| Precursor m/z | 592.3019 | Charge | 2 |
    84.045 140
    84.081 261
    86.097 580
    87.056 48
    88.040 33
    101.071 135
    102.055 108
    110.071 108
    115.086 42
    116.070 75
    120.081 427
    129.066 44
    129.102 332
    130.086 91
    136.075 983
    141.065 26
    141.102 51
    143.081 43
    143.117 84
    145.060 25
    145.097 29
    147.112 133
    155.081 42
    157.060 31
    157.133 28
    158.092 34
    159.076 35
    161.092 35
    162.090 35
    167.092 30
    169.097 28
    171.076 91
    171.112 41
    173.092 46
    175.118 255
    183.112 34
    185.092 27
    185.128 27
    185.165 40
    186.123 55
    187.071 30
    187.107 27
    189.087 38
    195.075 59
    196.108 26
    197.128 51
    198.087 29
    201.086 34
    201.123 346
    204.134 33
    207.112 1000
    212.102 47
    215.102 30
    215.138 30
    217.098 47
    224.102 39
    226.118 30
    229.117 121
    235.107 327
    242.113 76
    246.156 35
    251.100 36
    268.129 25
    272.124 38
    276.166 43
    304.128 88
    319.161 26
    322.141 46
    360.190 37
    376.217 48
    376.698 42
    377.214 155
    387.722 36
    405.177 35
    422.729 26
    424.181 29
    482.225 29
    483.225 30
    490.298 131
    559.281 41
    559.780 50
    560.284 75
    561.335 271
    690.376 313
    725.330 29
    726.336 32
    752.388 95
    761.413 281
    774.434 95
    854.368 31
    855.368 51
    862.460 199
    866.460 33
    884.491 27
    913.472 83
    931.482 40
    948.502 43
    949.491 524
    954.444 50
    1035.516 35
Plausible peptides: {"AYSTAEAITTR": 0.99}
Modified residues: none
Formula: C50H82N14O19
Share of listed intensity explained: 59%
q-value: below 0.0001
From protein: Nucleoporin NSP1-like C-terminal domain-containing protein (PTTT1_LOCUS17489, A0A8J9T186)
Protein positions: 434-444
Protein's organism: Phaeodactylum tricornutum
Peak identities:
84.045,imm(E-H2O)
86.097,imm(L/I)
102.055,imm(E)
136.075,imm(Y)
145.097,internal TA-CO
155.081,internal TA-H2O
157.133,internal AI-CO
158.092,y(1)-NH3
161.092,internal ST-CO
171.076,internal ST-H2O
173.092,internal TA
175.118,y(1)
185.128,internal AI
189.087,internal ST
197.128,internal IT-H2O
201.086,internal AE
207.112,a(2)
215.138,internal IT
217.098,b(2)-H2O
235.107,b(2)
251.100,internal YS
272.124,internal AEA
276.166,y(2)
304.128,b(3)-H2O
322.141,b(3)
360.190,y(3)-NH3
377.214,y(3)
405.177,b(4)-H2O
422.729,y(8)-H2O^2+
490.298,y(4)
561.335,y(5)
690.376,y(6)
761.413,y(7)
862.460,y(8)
931.482,y(9)-H2O
949.491,y(9)

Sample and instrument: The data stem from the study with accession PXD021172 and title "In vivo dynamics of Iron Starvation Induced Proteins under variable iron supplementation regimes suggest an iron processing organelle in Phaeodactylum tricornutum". Organism(s): Phaeodactylum tricornutum. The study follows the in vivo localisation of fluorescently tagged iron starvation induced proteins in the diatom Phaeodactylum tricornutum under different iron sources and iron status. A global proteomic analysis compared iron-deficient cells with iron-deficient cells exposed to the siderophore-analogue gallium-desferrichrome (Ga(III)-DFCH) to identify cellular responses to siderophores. Sample conditions: material: cells. Cleaved with trypsin. Spectra were acquired on Q Exactive Plus.